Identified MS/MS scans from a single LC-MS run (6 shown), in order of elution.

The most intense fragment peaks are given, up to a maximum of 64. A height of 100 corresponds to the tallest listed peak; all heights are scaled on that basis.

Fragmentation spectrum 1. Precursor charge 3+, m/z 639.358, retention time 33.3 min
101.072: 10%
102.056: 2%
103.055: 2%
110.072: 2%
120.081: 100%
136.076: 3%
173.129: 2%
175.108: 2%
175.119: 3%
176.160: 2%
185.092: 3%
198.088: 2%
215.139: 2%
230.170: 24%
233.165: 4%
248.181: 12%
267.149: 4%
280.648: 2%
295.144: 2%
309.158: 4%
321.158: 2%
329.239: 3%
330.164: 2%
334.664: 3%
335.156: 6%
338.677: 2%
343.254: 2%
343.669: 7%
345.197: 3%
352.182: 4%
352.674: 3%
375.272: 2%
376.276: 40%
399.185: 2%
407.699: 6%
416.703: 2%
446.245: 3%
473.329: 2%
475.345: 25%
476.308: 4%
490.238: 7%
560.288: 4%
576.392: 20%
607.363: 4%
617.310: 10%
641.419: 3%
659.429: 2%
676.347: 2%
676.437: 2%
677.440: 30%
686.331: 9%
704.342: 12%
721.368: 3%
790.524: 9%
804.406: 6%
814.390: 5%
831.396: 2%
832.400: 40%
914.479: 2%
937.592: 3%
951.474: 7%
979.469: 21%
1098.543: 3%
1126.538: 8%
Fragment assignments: y1 = 376.28, y2 = 475.35, y3 = 576.39, y4 = 677.44, y5 = 790.52, y6 = 937.59, b1 = 345.20, b2 = 446.25, b3 = 560.29, b4 = 617.31, b5 = 704.34, b6 = 832.40, b7 = 979.47, b8 = 1126.54, y4-H2O = 659.43, b5-H2O = 686.33, b6-H2O = 814.39, a5 = 676.35, a6 = 804.41, a7 = 951.47, a8 = 1098.54, internal IT = 215.14, internal FF-CO = 267.15, internal FF = 295.14, imm Q = 101.07, imm F = 120.08, whole tag = 230.17
What it could be:
1) [TMT6plex]-DTNGSQFFITTVK[TMT6plex]: very strong
Molecular formula: C81[13C]8H140N18[15N]2O26
Protein match: Peptidyl-prolyl cis-trans isomerase B (PPIB, P23284)

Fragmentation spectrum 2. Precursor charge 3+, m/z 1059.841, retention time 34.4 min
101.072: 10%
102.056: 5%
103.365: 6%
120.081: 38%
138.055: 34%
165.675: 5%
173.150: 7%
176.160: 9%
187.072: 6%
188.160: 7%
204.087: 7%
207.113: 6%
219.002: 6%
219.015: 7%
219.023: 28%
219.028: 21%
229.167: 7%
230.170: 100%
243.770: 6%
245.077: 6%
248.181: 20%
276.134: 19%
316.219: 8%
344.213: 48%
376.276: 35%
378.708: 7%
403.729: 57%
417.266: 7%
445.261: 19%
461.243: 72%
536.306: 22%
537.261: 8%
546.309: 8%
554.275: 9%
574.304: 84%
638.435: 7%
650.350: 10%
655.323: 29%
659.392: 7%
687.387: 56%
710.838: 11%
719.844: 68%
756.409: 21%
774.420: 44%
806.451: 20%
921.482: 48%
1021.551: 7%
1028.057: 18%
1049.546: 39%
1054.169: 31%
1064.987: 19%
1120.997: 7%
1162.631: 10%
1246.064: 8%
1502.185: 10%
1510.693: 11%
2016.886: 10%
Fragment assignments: y1 = 376.28, y2 = 536.31, y3 = 650.35, y4 = 806.45, y4++ = 403.73, y5++ = 461.24, y7++ = 554.28, y9++ = 655.32, y10++ = 719.84, y16++ = 1064.99, y19++ = 1246.06, b1 = 344.21, b2 = 445.26, b3 = 574.30, b4 = 687.39, b5 = 774.42, b6 = 921.48, b7 = 1049.55, b8 = 1162.63, y10-H2O++ = 710.84, b5-H2O = 756.41, a1 = 316.22, a2 = 417.27, a3 = 546.31, a4 = 659.39, a7 = 1021.55, parent-NH3+++ = 1054.17, internal GE = 187.07, internal DE = 245.08, internal FQ = 276.13, imm Q = 101.07, imm E = 102.06, imm F = 120.08, whole tag = 230.17
What it could be:
1) [TMT6plex]-NTEISFQLGEEFDETTADDRNC[Carbamidomethyl]K[TMT6plex]: very strong
Molecular formula: C128[13C]8H211N33[15N]2O50S
Protein match: Fatty acid-binding protein, brain (FABP7, O15540)

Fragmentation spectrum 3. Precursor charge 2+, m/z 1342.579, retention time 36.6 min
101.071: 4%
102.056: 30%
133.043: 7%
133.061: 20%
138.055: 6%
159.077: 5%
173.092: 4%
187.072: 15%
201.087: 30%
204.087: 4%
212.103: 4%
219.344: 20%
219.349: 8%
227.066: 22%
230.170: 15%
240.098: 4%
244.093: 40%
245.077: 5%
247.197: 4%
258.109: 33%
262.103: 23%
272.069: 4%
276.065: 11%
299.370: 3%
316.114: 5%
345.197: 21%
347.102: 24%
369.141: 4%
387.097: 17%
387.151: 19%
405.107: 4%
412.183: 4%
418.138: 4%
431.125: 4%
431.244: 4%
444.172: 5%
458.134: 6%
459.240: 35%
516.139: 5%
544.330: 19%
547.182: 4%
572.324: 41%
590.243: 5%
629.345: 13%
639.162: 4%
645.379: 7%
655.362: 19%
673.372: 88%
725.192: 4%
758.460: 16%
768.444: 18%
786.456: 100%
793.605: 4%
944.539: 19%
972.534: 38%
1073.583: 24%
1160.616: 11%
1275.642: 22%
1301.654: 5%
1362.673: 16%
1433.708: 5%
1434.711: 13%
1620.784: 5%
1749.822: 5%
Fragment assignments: y1 = 133.06, y2 = 262.10, y6 = 590.24, b1 = 345.20, b2 = 459.24, b3 = 572.32, b4 = 673.37, b5 = 786.46, b6 = 972.53, b7 = 1073.58, b8 = 1160.62, b9 = 1275.64, b10 = 1362.67, b11 = 1433.71, y2-H2O = 244.09, y2-NH3 = 245.08, y3-NH3 = 316.11, b4-H2O = 655.36, b5-H2O = 768.44, a2 = 431.24, a3 = 544.33, a4 = 645.38, a5 = 758.46, a6 = 944.54, internal SA = 159.08, internal AE-CO = 173.09, internal GE = 187.07, internal AE = 201.09, internal AGE-H2O = 240.10, internal AGE = 258.11, internal C[Carbamidomethyl]D = 276.07, internal C[Carbamidomethyl]DA = 347.10, internal EC[Carbamidomethyl]D-H2O = 387.10, internal AGEE = 387.15, internal EC[Carbamidomethyl]D = 405.11, internal C[Carbamidomethyl]DAA = 418.14, imm E = 102.06, imm C(cam) = 133.04, whole tag = 230.17
What it could be:
1) [TMT6plex]-DNLTLWTSDSAGEEC[Carbamidomethyl]DAAEGAEN: very strong
Molecular formula: C106[13C]4H167N28[15N]O47S
Protein match: 14-3-3 protein theta (YWHAQ, P27348)

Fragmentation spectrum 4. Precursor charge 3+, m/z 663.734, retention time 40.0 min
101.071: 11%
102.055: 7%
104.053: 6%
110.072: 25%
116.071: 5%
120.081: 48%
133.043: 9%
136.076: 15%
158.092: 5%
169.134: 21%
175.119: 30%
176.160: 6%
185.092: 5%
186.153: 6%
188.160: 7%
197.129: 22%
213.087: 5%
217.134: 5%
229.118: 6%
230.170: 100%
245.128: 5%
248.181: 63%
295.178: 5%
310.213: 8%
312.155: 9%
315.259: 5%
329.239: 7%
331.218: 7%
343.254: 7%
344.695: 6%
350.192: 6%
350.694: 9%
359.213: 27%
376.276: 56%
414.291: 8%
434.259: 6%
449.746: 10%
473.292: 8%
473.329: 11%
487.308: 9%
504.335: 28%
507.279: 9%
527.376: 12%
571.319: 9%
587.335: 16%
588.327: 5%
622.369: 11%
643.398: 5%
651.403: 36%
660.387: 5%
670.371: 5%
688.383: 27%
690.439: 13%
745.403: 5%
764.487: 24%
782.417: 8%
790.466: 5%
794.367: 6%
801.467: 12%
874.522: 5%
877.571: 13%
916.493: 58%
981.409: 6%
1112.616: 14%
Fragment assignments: y1 = 376.28, y2 = 504.34, y3 = 651.40, y4 = 764.49, y5 = 877.57, b3 = 473.29, b4 = 587.34, b5 = 688.38, b6 = 801.47, b7 = 916.49, b9 = 1112.62, y2-NH3 = 487.31, b5-H2O = 670.37, a5 = 660.39, internal PVI = 310.21, internal DPV = 312.16, imm Q = 101.07, imm F = 120.08, whole tag = 230.17
What it could be:
1) [TMT6plex]-SVGNTIDPVILFQK[TMT6plex]: very strong
Molecular formula: C86[13C]8H155N19[15N]2O25
Protein match: Microtubule-associated protein 1B (MAP1B, P46821)

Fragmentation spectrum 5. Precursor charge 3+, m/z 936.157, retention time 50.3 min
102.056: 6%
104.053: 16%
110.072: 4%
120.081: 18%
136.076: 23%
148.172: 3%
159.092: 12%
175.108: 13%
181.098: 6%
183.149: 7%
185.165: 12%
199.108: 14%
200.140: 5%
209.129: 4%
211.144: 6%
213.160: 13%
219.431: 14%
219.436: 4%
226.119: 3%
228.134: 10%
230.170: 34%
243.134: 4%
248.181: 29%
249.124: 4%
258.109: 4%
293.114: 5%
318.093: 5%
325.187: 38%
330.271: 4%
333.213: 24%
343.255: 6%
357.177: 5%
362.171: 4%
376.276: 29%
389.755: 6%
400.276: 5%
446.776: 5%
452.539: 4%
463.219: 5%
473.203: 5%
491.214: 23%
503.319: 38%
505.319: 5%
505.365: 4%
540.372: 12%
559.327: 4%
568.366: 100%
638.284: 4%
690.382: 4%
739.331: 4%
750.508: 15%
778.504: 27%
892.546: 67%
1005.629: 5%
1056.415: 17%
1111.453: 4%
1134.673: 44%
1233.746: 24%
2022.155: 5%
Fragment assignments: y2 = 175.11, b1 = 343.26, b2 = 400.28, b4 = 568.37, b6 = 778.50, b7 = 892.55, b8 = 1005.63, b9 = 1134.67, b10 = 1233.75, a4 = 540.37, a6 = 750.51, internal PT-H2O = 181.10, internal PL-CO = 183.15, internal VI-CO = 185.17, internal PT = 199.11, internal LN-CO = 200.14, internal PL = 211.14, internal VI = 213.16, internal GPA = 226.12, internal LN = 228.13, internal LE = 243.13, internal FT = 249.12, internal YE = 293.11, internal SDD = 318.09, internal PLN = 325.19, internal NLE = 357.18, internal PTY = 362.17, internal PTYE = 491.21, internal PTYEF = 638.28, internal PTYEFT = 739.33, imm E = 102.06, imm M = 104.05, imm F = 120.08, imm Y = 136.08, whole tag = 230.17
What it could be:
1) [TMT6plex]-LGPAPLNLEVPTYEFTSDDMVIVG: strong
Molecular formula: C125[13C]4H201N26[15N]O40S
Protein match: Cytochrome b-c1 complex subunit Rieske, mitochondrial (UQCRFS1, P47985)

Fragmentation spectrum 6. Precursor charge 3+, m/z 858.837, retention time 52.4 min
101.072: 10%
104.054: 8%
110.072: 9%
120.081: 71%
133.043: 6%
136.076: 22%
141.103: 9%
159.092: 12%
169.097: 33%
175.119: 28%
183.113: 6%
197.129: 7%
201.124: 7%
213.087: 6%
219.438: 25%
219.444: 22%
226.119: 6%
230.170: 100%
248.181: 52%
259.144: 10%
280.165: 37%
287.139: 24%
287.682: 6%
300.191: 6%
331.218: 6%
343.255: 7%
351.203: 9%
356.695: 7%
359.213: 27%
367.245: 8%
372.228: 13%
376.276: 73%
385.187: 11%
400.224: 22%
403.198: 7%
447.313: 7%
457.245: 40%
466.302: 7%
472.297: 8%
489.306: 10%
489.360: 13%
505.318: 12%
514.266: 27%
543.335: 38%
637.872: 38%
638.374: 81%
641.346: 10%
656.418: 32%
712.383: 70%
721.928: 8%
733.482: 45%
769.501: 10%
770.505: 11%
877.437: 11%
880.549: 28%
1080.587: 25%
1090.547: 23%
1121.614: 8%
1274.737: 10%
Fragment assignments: y1 = 376.28, y2 = 489.36, y4 = 733.48, y4++ = 367.25, y5 = 880.55, b5 = 641.35, b6 = 712.38, b10 = 1080.59, internal PGA = 226.12, internal SLV = 300.19, internal PAFS = 403.20, imm F = 120.08, whole tag = 230.17
What it could be:
1) [TMT6plex]-GEPGAAPLSAPAFSLVFPFLK[TMT6plex]: strong
Molecular formula: C119[13C]8H194N24[15N]2O30
Protein match: Stalled ribosome sensor GCN1 (GCN1, Q92616)

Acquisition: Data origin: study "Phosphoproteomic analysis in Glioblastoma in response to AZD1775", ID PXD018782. The material is from Homo sapiens. The digesting enzyme was trypsin. Fragmented using HCD.